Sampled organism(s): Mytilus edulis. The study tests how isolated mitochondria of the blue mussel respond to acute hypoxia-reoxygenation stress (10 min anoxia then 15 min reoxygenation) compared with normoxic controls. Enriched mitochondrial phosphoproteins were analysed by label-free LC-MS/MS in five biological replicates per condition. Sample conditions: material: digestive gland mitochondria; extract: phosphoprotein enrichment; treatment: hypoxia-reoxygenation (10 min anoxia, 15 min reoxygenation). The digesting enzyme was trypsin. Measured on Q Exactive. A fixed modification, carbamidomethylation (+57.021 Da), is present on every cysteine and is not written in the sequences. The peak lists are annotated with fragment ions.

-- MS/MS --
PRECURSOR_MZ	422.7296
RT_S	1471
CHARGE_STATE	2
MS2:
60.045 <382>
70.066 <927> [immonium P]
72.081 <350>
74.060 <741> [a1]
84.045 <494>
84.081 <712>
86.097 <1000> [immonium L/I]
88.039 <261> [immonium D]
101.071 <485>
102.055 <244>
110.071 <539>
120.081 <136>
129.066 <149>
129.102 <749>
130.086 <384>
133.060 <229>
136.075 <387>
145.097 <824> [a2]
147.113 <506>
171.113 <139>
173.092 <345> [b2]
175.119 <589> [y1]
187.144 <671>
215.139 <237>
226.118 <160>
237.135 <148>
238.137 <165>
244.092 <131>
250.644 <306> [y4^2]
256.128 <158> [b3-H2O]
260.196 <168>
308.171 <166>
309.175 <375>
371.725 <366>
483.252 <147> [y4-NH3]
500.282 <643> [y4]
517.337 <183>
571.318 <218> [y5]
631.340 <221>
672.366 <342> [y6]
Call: TATAPLDR
Confidence in the match: almost certain, 99%
Molecular formula: C35H61N11O13 | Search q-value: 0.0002 | From protein: SLC25A23S (MEDL_18831, A0A8S3RCR9) | Protein's organism: Mytilus edulis